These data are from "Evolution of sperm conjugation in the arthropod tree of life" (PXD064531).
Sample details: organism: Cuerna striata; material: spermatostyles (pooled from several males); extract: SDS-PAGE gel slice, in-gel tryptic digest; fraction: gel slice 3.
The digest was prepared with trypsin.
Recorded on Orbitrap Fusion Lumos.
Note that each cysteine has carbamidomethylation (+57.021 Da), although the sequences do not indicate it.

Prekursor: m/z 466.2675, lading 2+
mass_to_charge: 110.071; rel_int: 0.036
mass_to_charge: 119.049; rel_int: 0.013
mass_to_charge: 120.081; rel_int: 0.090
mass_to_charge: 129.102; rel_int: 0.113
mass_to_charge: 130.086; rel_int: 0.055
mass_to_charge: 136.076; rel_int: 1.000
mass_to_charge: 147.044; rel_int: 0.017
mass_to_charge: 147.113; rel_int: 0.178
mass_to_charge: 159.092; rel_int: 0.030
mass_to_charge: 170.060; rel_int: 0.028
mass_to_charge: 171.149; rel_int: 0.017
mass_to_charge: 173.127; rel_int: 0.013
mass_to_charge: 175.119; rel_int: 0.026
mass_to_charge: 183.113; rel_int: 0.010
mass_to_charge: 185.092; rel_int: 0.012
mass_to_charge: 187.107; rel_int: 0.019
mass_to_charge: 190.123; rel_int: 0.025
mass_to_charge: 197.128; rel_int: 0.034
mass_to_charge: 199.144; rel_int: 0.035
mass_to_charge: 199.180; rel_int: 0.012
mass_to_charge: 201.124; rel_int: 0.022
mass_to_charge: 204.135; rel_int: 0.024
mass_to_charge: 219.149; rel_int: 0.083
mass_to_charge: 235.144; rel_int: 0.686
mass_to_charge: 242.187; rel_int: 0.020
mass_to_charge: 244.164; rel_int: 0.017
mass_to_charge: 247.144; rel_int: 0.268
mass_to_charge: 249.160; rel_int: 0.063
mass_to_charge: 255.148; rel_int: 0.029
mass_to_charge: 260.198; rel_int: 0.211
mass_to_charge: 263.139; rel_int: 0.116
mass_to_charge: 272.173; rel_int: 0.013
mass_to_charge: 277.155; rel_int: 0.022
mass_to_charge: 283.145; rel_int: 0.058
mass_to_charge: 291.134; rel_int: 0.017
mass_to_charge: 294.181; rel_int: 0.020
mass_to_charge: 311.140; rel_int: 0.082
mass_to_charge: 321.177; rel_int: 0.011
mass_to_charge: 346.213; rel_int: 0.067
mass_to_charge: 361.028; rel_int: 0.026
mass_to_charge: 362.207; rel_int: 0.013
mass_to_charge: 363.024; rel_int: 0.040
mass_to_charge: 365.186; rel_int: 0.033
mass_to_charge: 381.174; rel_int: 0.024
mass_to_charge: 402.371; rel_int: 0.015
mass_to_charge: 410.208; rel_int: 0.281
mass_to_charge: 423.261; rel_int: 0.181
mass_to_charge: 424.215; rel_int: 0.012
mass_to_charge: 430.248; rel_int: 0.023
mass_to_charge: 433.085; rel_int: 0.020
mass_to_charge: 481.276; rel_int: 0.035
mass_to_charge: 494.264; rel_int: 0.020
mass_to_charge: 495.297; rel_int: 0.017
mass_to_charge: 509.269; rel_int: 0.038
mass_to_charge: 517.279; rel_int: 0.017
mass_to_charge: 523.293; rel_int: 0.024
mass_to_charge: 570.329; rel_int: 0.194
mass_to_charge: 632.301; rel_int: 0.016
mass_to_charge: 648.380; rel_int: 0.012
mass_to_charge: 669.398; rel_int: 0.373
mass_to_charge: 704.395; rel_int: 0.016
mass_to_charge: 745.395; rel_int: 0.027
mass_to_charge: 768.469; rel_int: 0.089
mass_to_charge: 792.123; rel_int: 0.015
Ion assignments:
mz,ion
147.113,y1 +K
260.198,y2 +I
423.261,y3 +Y
570.329,y4 +F
669.398,y5 +V
768.469,y6 +V
263.139,b2 +YV
362.207,b3 +V
129.102,y1-H2O
130.086,y1-NH3
242.187,y2-H2O
277.155,y4-NH3^2+
235.144,a2
171.149,int(VV-CO)
199.144,int(VV)
219.149,int(VF-CO)
247.144,int(VF)
283.145,int(FY-CO)
311.140,int(FY)
346.213,int(VVF)
410.208,int(VFY)
523.293,int(VFYI)
120.081,F immonium
136.076,Y immonium
Proposed peptides:
  YVVFYIK: 99%
PTMs: none
Precursor error: -1.1 ppm
Explained intensity: 83%
Bond coverage: 6 of 6
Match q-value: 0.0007
Neutral mass: 930.520 Da
Residues whose order the peaks leave open: none